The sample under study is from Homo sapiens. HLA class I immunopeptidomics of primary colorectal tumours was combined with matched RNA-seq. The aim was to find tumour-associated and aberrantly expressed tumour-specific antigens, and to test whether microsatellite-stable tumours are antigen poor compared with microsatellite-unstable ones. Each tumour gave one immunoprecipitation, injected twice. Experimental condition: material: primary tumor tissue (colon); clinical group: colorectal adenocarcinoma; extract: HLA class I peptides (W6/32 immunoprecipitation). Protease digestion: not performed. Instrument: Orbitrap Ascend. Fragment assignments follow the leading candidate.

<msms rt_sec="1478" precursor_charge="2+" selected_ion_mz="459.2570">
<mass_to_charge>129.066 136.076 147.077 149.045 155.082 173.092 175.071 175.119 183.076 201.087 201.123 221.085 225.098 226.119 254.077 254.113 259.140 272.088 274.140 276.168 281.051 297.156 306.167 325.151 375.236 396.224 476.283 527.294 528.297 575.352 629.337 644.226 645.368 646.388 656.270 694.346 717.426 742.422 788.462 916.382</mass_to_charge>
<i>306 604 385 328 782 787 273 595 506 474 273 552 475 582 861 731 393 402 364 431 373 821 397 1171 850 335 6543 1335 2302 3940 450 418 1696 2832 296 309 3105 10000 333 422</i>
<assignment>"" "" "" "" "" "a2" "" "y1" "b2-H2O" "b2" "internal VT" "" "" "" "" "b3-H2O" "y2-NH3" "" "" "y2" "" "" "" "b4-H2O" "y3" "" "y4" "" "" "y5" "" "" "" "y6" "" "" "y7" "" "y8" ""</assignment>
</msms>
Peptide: EAAAVTVTR, almost certain
Explained intensity: 48% | Backbone bonds with an ion: 8 of 8 | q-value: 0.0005 | Species: Homo sapiens | Observed mass: 916.499 Da